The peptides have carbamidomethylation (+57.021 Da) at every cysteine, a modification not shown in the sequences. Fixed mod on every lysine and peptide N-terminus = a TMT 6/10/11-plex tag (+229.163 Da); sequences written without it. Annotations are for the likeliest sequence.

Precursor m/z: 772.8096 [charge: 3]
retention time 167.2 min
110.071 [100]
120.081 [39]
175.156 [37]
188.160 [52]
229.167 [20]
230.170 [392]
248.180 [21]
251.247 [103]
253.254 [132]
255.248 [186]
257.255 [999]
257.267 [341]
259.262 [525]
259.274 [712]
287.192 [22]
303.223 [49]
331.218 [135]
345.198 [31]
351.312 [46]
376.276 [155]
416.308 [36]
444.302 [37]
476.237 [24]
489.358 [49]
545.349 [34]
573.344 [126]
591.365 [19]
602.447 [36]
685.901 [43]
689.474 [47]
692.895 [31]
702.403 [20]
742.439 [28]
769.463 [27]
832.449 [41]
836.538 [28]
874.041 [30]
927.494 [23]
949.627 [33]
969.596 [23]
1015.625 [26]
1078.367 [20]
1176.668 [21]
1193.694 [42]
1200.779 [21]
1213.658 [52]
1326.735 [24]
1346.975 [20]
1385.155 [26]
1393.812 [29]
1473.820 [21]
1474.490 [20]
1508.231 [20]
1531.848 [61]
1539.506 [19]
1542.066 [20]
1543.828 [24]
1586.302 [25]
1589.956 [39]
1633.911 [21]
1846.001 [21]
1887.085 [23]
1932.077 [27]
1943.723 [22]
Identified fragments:
  230.170 cleaved tag
  345.198 b1
  376.276 y1
  476.237 b2
  591.365 y3
  702.403 b4
  1015.625 y7
Likeliest peptide: DMLLELKPLLTNTK
Confidence: 0.90
Modifications: only the fixed ones
Precursor error: -1.6 ppm
Intensity explained: 12%
Backbone bonds with an ion: 6 of 13
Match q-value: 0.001
Precursor neutral mass: 2315.407 Da
Order not fixed by the main ion series: E5-K7, P8-T11, N12-T13
Probably co-isolated: TIEPVKEDLFSLIK [z=3] - b2 444.302, y2 489.358, b3 573.344, y3 602.447, y4 689.474, b5 769.463, y5 836.538, y6 949.627, y8 1193.694

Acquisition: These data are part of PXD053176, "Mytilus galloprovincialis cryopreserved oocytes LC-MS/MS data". Sample: Mytilus galloprovincialis. Sample conditions: material: oocytes; multiplexed conditions: seawater control, DMSO 1.5 M, ethylene glycol 1.5 M, each cryoprotectant with flash freezing or monitored slow freezing; fraction: 7. The digestion used trypsin. Tandem mass spectra were obtained on LTQ Orbitrap Elite.